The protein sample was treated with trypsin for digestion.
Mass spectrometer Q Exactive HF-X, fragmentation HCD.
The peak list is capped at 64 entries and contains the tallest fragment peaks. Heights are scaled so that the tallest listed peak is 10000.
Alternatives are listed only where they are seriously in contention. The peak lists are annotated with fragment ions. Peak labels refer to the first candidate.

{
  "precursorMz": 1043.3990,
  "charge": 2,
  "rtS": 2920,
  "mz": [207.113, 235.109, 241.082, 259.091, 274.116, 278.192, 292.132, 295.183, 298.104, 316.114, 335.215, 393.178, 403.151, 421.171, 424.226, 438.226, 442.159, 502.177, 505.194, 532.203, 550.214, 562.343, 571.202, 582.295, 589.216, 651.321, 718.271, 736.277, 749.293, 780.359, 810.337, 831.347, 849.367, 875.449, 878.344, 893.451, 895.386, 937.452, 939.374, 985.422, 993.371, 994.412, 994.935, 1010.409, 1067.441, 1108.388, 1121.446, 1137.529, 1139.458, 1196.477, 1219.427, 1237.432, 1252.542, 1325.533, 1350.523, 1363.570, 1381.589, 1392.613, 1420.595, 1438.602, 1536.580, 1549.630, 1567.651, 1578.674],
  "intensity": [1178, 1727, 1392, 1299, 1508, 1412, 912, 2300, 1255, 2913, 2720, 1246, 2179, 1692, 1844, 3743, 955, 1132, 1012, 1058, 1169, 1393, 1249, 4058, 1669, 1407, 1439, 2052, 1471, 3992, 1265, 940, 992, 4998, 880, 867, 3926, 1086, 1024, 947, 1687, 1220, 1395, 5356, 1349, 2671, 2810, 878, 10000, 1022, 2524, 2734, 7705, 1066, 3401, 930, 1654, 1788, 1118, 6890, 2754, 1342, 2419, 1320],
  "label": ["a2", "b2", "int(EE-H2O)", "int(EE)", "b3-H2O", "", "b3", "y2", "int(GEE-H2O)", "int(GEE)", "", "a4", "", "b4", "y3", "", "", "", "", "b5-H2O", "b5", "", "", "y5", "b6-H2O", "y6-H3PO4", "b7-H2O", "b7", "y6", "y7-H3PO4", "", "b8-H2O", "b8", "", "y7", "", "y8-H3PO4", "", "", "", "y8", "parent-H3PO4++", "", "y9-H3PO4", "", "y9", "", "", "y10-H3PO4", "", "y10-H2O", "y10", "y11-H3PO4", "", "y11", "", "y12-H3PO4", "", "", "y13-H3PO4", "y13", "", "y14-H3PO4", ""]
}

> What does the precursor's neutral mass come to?
Take the m/z, subtract 1.00728, multiply what remains by 2, and you get 2084.783 Da.

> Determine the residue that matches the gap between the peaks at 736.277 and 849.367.
The difference is 113.090, which corresponds to leucine or isoleucine (L/I), residue mass 113.084.

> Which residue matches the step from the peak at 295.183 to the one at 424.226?
The residue mass of glutamate (E) is 129.043, which matches the gap of 129.043.

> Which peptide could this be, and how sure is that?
{"FSGEEGEIEDDES[Phospho]GTENR[Label:13C(6)]": "90%", "FSGEEGEIEDDESGT[Phospho]ENR[Label:13C(6)]": "5%"}

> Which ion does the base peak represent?
m/z 1139.458 is identified as y10-H3PO4, representing the last 10 residues (EDDESGTENR), charge 1+ after loss of phosphoric acid.

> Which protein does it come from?
Thyroid hormone receptor-associated protein 3 (THRAP3, Q9Y2W1), residues 927 to 944.